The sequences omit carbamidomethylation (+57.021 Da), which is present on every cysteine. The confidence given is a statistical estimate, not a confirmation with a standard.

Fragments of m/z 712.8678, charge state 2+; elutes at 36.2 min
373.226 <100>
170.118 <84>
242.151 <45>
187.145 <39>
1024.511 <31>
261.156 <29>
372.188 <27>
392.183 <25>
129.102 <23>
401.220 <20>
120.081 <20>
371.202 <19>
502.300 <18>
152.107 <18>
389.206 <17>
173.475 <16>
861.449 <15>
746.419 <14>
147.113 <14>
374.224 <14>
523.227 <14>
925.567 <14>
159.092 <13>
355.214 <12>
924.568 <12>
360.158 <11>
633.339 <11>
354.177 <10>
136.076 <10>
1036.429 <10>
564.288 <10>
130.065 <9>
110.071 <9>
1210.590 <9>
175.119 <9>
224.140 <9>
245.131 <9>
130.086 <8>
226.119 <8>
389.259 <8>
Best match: K(+86.04)WYDLMIQNK
How sure: high, 90%
Calculated mass: 1423.7170 Da | Precursor mass error: +2.9 ppm | Explained intensity: 63% | Cleavages seen: 8 of 9 | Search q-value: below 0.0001 | Protein: Succinate-semialdehyde dehydrogenase, mitochondrial (Aldh5a1, Q8BWF0) | Measured neutral mass: 1423.721 Da | Residues whose order the peaks leave open: I7-Q8
Peak annotations: 147.113 (y1) | 261.156 (y2) | 502.300 (y4) | 633.339 (y5) | 746.419 (y6) | 861.449 (y7) | 1024.511 (y8) | 1210.590 (y9) | 401.220 (b2) | 564.288 (b3) | 129.102 (y1-H2O) | 130.086 (y1-NH3) | 371.202 (y3-H2O) | 372.188 (y3-NH3) | 187.145 (a1) | 373.226 (a2) | 242.151 (int. IQ) | 245.131 (int. LM) | 360.158 (int. DLM) | 392.183 (int. YDL) | 136.076 (Y immonium) | 159.092 (W immonium)

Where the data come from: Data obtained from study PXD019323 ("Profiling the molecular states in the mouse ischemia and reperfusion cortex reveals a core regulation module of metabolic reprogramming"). The sample was prepared from Mus musculus. The sample was digested using trypsin. Spectra were recorded on Q Exactive Plus using HCD fragmentation.